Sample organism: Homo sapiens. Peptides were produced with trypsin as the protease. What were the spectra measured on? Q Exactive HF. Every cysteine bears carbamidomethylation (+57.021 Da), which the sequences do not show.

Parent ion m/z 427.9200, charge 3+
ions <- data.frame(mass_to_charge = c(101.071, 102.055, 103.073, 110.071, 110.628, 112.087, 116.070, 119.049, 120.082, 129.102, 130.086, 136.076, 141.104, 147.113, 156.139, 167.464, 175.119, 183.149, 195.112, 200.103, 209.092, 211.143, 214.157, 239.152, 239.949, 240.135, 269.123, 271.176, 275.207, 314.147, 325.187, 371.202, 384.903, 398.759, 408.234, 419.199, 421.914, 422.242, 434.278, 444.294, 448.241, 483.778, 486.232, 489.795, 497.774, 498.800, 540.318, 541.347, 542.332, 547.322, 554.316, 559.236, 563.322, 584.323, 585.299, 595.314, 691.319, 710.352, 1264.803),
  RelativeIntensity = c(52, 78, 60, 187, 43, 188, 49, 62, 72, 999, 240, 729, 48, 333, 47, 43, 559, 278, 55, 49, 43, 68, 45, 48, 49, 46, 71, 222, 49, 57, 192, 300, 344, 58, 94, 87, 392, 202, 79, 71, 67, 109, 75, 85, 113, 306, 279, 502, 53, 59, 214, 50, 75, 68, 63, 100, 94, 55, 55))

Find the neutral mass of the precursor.
The expression (m/z − 1.00728) × 3 evaluates to 1280.738 Da.

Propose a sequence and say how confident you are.
EREAVRPGVLR
Probability: 0.99
Could also be: nothing close

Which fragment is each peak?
{"102.06": "a1", "112.09": "imm. R-NH3", "175.12": "y1", "269.12": "b2-NH3", "271.18": "y5^2", "371.20": "b6^2", "384.90": "y10^3", "398.76": "y7^2", "421.91": "p-H2O^3", "422.24": "p-NH3^3", "434.28": "y8^2", "444.29": "y4", "448.24": "b8^2", "486.23": "b4", "489.80": "y9-H2O^2", "497.77": "b9^2", "498.80": "y9^2", "541.35": "y5", "554.32": "b10^2", "585.30": "b5"}